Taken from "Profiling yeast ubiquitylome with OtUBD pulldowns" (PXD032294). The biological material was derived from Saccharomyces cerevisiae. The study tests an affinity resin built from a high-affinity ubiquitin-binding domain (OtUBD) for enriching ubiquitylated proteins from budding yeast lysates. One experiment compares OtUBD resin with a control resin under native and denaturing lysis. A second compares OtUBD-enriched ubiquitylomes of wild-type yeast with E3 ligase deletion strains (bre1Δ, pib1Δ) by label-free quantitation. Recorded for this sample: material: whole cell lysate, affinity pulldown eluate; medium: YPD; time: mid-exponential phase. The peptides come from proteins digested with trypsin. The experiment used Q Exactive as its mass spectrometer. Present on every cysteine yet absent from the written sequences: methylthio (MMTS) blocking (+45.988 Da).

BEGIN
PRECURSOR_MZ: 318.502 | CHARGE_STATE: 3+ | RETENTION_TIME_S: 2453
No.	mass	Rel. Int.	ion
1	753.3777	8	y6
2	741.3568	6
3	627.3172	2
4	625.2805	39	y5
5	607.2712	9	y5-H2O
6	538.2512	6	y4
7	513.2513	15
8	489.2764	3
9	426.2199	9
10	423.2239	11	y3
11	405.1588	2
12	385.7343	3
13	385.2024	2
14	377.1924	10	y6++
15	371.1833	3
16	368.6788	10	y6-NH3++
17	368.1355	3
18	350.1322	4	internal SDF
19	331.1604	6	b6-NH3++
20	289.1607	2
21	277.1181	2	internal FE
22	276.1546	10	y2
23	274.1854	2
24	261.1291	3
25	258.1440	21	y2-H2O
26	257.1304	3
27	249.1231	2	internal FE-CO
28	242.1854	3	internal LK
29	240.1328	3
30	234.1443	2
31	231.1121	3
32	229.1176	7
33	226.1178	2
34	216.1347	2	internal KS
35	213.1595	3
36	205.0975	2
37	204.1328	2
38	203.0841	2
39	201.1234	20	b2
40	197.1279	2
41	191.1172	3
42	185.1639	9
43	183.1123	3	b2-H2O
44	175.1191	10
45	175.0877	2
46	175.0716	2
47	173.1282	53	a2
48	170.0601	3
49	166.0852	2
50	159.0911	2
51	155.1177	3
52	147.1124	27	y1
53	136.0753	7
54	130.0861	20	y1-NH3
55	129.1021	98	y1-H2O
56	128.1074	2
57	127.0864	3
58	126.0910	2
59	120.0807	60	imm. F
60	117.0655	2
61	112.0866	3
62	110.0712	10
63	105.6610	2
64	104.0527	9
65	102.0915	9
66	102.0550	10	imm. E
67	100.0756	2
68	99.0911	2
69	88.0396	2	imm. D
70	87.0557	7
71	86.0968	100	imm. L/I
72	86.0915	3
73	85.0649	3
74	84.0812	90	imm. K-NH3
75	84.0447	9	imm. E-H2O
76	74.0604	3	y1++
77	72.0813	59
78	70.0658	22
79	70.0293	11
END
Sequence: SLKSDFEK [very high, 99%]
Modifications: none
Calculated monoisotopic mass: 952.4866 Da
Cleavages seen: 6 of 7
Protein's organism: Saccharomyces cerevisiae
Residues the ladder does not order: S1-L2